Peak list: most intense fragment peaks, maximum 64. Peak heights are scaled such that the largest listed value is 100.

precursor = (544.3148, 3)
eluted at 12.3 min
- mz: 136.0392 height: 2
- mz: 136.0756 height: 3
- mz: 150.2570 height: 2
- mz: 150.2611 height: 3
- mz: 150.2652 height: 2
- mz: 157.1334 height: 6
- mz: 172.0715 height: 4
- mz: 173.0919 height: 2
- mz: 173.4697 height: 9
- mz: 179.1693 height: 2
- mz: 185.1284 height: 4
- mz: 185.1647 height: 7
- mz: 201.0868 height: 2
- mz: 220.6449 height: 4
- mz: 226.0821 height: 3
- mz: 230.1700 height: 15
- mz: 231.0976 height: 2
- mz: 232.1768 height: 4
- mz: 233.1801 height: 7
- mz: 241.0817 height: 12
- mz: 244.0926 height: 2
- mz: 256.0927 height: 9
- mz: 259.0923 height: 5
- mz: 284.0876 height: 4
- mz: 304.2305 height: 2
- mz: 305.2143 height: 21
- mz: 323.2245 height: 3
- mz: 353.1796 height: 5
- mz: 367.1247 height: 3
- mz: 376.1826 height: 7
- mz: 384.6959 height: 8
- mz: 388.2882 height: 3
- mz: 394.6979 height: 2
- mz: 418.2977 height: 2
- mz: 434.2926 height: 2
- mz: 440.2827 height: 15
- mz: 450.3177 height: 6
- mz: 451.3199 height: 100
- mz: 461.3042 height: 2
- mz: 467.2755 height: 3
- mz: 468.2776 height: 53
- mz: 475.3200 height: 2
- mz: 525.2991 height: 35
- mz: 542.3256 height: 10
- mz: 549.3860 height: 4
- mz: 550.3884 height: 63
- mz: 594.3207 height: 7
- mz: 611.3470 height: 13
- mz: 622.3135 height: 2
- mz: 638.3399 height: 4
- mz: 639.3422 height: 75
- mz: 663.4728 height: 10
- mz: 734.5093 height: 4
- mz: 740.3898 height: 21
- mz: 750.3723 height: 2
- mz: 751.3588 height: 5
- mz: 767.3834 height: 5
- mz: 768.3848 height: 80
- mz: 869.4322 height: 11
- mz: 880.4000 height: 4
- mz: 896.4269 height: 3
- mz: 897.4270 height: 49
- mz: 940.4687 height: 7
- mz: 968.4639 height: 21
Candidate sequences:
* [iTRAQ8plex]-YGNEEALVK[iTRAQ8plex] (prob. 99%)
Modifications: an iTRAQ 8-plex tag on the N-terminus and an iTRAQ 8-plex tag on K9 | Molecular formula: C59[13C]14H119N17[15N]2O22 | Calculated mass: 1629.9187 Da | Mass error: +2.3 ppm | Matched intensity: 81% | Cleavages seen: 8 of 8 | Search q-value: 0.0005 | From protein: Arginine--tRNA ligase, cytoplasmic (YDR341C, Q05506) | Position in protein: 206-214 | Taxon: Saccharomyces cerevisiae | Neutral mass: 1629.923 Da | Residues the ladder does not order: none
Matched peaks: imm. Y (136.08); int(AL-CO) (157.13); int(GN) (172.07); int(EA-CO) (173.09); int(AL) (185.13); int(EA) (201.09); int(NE-H2O) (226.08); int(EE-CO) (231.10); int(EE-H2O) (241.08); int(NE) (244.09); int(EE) (259.09); cleaved tag (305.21); y1-NH3 (434.29); a1 (440.28); y1 (451.32); b1 (468.28); b2 (525.30); y2 (550.39); a3 (611.35); b3-NH3 (622.31); b3 (639.34); y3 (663.47); y4 (734.51); a4 (740.39); b4-H2O (750.37); b4-NH3 (751.36); b4 (768.38); a5 (869.43); b5-NH3 (880.40); b5 (897.43); a6 (940.47); b6 (968.46)

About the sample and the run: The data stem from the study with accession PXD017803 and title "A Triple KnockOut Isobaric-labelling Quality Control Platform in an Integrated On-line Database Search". The material is from Saccharomyces cerevisiae. The proteins underwent trypsin digestion. Fragmentation type: HCD.